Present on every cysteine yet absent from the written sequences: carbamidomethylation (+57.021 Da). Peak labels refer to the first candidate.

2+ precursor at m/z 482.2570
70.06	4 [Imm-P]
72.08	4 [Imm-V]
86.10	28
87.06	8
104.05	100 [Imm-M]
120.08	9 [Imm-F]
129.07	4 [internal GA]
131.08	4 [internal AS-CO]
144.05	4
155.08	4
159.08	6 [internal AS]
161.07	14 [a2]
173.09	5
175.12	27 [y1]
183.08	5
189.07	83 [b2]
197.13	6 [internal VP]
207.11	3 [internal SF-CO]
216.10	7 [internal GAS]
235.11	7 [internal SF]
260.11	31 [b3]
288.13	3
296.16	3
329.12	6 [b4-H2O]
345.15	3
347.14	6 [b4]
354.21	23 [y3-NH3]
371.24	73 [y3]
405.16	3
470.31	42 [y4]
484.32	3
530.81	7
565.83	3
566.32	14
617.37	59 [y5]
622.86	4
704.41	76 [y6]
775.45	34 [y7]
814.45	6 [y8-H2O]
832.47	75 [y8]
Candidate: MGASFVPVR 99%
Elemental formula: C43H70N12O11S; Explained intensity: 88%; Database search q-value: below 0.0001; Protein's organism: Sordaria macrospora; Neutral mass: 962.499 Da; Residues whose order the peaks leave open: P7-V8

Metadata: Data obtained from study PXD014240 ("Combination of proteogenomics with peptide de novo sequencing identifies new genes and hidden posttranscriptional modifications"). The sample analysed here came from Sordaria macrospora. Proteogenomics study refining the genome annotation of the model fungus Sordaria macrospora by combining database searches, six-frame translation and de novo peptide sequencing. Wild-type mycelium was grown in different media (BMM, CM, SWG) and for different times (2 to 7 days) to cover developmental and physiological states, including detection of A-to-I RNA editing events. Recorded for this sample: strain: R19027 (wild type); genotype: wild type; genome: PRJNA391581; material: mycelium; time: 7 days; medium: BMM liquid medium; method: trypsin digestion, pH 8. Enzyme used for proteolysis: trypsin.